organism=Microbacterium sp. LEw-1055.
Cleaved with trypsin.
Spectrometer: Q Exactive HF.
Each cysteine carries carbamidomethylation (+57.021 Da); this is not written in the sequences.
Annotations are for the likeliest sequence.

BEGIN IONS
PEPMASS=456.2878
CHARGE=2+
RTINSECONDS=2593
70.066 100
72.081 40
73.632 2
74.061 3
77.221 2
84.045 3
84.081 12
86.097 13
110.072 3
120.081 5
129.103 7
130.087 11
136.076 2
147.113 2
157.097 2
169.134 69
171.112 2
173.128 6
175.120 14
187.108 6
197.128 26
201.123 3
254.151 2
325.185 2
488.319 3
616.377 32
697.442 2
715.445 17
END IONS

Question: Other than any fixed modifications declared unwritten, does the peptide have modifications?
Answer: None to report.

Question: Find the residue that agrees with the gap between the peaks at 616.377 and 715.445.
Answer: The spacing comes out at 99.068. That corresponds to valine (V), residue mass 99.068.

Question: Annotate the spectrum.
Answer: y1 175.120 | y4 488.319 | y6 616.377 | y7 715.445 | b2 197.128 | y7-18 697.442 | a2 169.134 | internal VG-28 129.103 | internal VG 157.097 | internal PVG 254.151 | internal PVGA 325.185 | P immonium 70.066 | V immonium 72.081 | T immonium 74.061 | L/I immonium 86.097

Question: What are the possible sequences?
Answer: VPVGATLVR
Certainty: very strong, 98%